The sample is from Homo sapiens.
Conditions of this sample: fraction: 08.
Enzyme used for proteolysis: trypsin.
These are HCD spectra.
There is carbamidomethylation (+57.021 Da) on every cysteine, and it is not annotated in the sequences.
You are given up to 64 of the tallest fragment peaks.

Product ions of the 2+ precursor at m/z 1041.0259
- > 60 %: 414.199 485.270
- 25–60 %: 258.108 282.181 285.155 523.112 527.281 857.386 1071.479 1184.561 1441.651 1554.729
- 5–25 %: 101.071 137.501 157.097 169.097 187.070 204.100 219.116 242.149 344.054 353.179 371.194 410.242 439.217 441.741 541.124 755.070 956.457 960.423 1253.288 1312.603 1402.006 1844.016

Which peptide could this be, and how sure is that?
1. (carb)-IQEIIEQLDVTTSEYEK, near certain, 99%

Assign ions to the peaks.
b3	414.199
y13	1554.729
y12	1441.651
y7	857.386
b4	527.281
y10	1184.561
internal QE	258.108
b2	285.155
y9	1071.479
internal QEI	371.194
internal QL	242.149
y11	1312.603
imm. Q	101.071
internal QEI-H2O	353.179
b1	157.097
y8	956.457
y3	439.217

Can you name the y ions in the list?
y3, y7, y8, y9, y10, y11, y12 and y13.

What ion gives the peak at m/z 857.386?
m/z 857.386 corresponds to y7, i.e. the last 7 residues (TTSEYEK), charge 1+.

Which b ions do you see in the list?
b1, b2, b3 and b4.